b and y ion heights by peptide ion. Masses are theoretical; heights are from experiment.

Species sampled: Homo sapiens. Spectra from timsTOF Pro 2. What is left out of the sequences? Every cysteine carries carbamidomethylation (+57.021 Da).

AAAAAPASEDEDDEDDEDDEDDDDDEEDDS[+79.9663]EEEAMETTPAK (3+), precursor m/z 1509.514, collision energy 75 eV
<pre>
1958.614 : 47 [y33++]
1932.674 : 59 [b19+]
1894.092 : 22 [y32++]
1890.683 : 27 [y16+]
1836.579 : 155 [y31++]
1817.647 : 143 [b18+]
1772.057 : 140 [y30++]
1761.641 : 197 [y15+]
1714.544 : 133 [y29++]
1702.620 : 22 [b17+]
1657.031 : 126 [y28++]
1632.598 : 25 [y14+]
1592.509 : 67 [y27++]
1573.577 : 71 [b16+]
1534.996 : 25 [y26++]
1517.571 : 150 [y13+]
1477.482 : 202 [y25++]
1458.550 : 69 [b15+]
1412.961 : 175 [y24++]
1402.544 : 103 [y12+]
1355.448 : 133 [y23++]
1343.523 : 150 [b14+]
1297.934 : 320 [y22++]
1235.546 : 57 [y11+]
1233.413 : 96 [y21++]
1214.481 : 209 [b13+]
1175.899 : 140 [y20++]
1118.386 : 143 [y19++]
1106.503 : 229 [y10+]
1099.454 : 106 [b12+]
1060.872 : 180 [y18++]
984.427 : 108 [b11+]
977.461 : 298 [y9+]
945.845 : 130 [y16++]
881.324 : 121 [y15++]
855.384 : 62 [b10+]
848.418 : 522 [y8+]
816.803 : 170 [y14++]
777.381 : 360 [y7+]
740.357 : 118 [b9+]
646.341 : 594 [y6+]
611.315 : 197 [b8+]
524.283 : 167 [b7+]
517.298 : 333 [y5+]
453.246 : 204 [b6+]
416.250 : 246 [y4+]
356.193 : 542 [b5+]
315.203 : 1000 [y3+]
285.156 : 266 [b4+]
218.150 : 150 [y2+]
214.119 : 190 [b3+]
</pre>

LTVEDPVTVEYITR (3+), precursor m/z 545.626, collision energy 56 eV
<pre>
1321.663 : 98 [y11+]
1192.621 : 98 [y10+]
1077.594 : 272 [y9+]
980.541 : 48 [y8+]
881.473 : 548 [y7+]
780.425 : 331 [y6+]
754.398 : 112 [b7+]
681.357 : 817 [y5+]
655.330 : 84 [b6+]
558.277 : 272 [b5+]
552.314 : 1000 [y4+]
443.250 : 153 [b4+]
441.240 : 162 [y7++]
389.251 : 308 [y3+]
314.207 : 187 [b3+]
276.167 : 212 [y2+]
215.139 : 320 [b2+]
175.119 : 148 [y1+]
</pre>

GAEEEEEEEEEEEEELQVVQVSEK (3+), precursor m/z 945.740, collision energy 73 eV
<pre>
1932.892 : 54 [y16+]
1919.704 : 183 [b16+]
1806.620 : 156 [b15+]
1803.849 : 40 [y15+]
1677.577 : 143 [b14+]
1674.807 : 121 [y14+]
1548.534 : 134 [b13+]
1419.492 : 241 [b12+]
1416.722 : 268 [y12+]
1290.449 : 143 [b11+]
1287.679 : 214 [y11+]
1161.407 : 237 [b10+]
1158.636 : 143 [y10+]
1032.364 : 245 [b9+]
1029.594 : 277 [y9+]
916.510 : 594 [y8+]
903.321 : 312 [b8+]
788.451 : 406 [y7+]
774.279 : 424 [b7+]
689.383 : 866 [y6+]
645.236 : 665 [b6+]
590.314 : 1000 [y5+]
516.194 : 683 [b5+]
462.256 : 594 [y4+]
387.151 : 277 [b4+]
363.187 : 442 [y3+]
345.195 : 366 [y6++]
276.155 : 85 [y2+]
258.108 : 147 [b3+]
</pre>

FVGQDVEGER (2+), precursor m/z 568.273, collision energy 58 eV
<pre>
988.469 : 253 [y9+]
889.401 : 1000 [y8+]
832.384 : 145 [b8+]
832.380 : 62 [y7+]
704.321 : 258 [y6+]
646.320 : 67 [b6+]
589.294 : 577 [y5+]
547.251 : 108 [b5+]
490.226 : 293 [y4+]
361.183 : 265 [y3+]
304.166 : 158 [b3+]
304.162 : 80 [y2+]
247.144 : 178 [b2+]
175.119 : 112 [y1+]
</pre>